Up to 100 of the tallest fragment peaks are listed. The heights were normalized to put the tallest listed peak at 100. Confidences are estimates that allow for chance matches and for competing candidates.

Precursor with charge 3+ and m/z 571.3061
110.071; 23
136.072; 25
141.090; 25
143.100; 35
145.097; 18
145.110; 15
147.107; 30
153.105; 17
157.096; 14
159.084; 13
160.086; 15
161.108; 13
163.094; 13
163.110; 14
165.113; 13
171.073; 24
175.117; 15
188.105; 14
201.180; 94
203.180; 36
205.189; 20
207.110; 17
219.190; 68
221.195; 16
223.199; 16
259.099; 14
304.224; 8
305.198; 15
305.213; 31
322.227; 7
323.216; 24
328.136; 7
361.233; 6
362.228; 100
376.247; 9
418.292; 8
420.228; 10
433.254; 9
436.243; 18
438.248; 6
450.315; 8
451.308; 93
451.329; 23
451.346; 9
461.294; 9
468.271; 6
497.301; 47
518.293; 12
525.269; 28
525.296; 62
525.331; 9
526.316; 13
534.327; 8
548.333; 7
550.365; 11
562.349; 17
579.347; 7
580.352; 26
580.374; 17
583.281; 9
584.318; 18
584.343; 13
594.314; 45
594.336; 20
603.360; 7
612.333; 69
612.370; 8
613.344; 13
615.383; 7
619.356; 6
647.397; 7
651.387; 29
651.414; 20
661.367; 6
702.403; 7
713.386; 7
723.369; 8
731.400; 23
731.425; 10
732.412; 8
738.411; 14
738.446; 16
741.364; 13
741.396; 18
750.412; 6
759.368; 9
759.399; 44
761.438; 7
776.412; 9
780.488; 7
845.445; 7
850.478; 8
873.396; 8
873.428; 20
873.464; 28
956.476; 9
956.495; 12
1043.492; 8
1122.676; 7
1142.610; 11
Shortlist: {"[+304.2054]-GYSFNTSAEK[+304.2054]": "99%"}
Mods: an iTRAQ 8-plex tag on the N-terminus and an iTRAQ 8-plex tag on K10 | Error: -4.3 ppm | Backbone bonds with an ion: 9 of 9 | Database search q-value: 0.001 | Residues whose order the peaks leave open: none
What each peak is:
immonium Y: 136.072
intact tag: 305.213
b1: 362.228
y1: 451.308
a2: 497.301
b2: 525.296
y2-H2O: 562.349
y2: 580.352
a3: 584.343
y8^2+: 594.314
b3: 612.333
y3: 651.387
a4: 731.400
y4: 738.411
b4-H2O: 741.396
b4: 759.399
a5: 845.445
b5: 873.428
b6-H2O: 956.476
b7-H2O: 1043.492

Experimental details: The material is from Arachis hypogaea. Conditions of this sample: run type: fraction series; material: shell; extract: high-pH reversed-phase peptide fraction; itraq channels: mixed treatment conditions. Cleaved with trypsin. The instrument was TripleTOF 5600.